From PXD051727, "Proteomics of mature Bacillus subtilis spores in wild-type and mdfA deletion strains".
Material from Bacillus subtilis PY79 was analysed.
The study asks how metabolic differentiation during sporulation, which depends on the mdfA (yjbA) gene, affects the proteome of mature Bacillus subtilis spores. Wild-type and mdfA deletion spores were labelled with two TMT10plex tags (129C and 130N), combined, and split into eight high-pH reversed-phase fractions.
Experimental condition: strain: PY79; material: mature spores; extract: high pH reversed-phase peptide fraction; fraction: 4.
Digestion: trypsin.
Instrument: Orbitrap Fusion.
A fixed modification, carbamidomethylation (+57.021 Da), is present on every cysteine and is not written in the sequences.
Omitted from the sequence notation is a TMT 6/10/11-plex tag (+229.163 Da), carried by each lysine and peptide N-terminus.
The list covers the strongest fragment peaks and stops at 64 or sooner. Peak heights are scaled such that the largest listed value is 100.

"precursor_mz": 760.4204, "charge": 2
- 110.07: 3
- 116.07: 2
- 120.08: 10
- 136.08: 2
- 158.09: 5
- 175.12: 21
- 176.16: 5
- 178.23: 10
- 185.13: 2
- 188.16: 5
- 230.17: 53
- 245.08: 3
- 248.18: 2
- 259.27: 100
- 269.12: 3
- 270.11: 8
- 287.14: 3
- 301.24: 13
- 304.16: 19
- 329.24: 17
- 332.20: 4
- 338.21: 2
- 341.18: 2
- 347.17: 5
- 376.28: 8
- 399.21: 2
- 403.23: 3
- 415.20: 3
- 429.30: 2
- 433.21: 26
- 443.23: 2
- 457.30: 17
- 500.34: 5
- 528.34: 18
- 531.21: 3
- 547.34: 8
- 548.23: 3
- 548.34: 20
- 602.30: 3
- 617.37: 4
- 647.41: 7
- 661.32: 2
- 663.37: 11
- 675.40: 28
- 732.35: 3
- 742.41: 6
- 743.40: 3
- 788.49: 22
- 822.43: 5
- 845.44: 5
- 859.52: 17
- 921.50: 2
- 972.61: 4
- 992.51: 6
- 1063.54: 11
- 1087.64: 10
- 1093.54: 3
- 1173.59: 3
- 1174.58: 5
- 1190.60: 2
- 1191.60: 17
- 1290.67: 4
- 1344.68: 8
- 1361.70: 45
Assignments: 120.08 is imm F, 158.09 is y1-NH3+, 175.12 is y1+, 185.13 is internal LA, 230.17 is whole tag, 245.08 is internal DE, 287.14 is y2-NH3+, 301.24 is a1+, 304.16 is y2+, 329.24 is b1+, 332.20 is internal AFL, 347.17 is internal QAF, 403.23 is internal AFLA, 415.20 is y3-H2O+, 429.30 is a2+, 433.21 is y3+, 457.30 is b2+, 500.34 is a3+, 528.34 is b3+, 531.21 is y4-NH3+, 548.23 is y4+, 647.41 is a4+, 661.32 is y5+, 675.40 is b4+, 732.35 is y6+, 788.49 is b5+, 845.44 is y7+, 859.52 is b6+, 972.61 is b7+, 992.51 is y8+, 1063.54 is y9+, 1087.64 is b8+, 1173.59 is y10-H2O+, 1174.58 is y10-NH3+, 1191.60 is y10+
Top hit: VQAFLALDEER (confidence 0.99)
Modifications: only the fixed ones | Calculated monoisotopic mass: 1518.8245 Da | Backbone bonds with an ion: 10 of 10 | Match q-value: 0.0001 | Protein: Glutamyl-tRNA(Gln) amidotransferase subunit A (gatA, O06491) | Neutral mass: 1518.826 Da | Residues the ladder does not order: none